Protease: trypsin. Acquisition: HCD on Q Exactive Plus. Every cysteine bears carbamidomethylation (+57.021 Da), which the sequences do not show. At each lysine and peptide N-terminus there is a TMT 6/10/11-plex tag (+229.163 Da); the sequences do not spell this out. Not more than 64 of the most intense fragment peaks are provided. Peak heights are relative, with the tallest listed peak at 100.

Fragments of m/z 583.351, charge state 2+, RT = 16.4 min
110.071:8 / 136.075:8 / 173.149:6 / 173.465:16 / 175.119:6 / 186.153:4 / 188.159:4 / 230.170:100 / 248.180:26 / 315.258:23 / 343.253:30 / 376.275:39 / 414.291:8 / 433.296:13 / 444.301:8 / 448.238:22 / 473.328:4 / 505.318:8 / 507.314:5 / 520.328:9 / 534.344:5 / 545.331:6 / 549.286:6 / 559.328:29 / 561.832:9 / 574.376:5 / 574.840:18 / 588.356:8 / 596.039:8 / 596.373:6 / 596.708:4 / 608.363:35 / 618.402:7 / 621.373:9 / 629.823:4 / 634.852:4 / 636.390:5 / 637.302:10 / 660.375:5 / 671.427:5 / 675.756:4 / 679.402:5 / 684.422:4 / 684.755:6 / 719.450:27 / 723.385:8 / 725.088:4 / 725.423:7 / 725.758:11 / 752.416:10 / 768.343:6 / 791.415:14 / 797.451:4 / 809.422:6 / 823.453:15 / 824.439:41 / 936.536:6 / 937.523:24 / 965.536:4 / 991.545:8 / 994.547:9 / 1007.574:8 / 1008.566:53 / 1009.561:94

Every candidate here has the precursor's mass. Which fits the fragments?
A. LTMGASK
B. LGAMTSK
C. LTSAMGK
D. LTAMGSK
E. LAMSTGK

Option: E; peptide: LAMSTGK.

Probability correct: 99%
Peak labels:
y1 376.275
y2 433.296
y3 534.344
y4 621.373
y5 752.416
y6 823.453
b1 343.253
b2 414.291
b3 545.331
a1 315.258
precursor-17^2 574.840
cleaved tag 230.170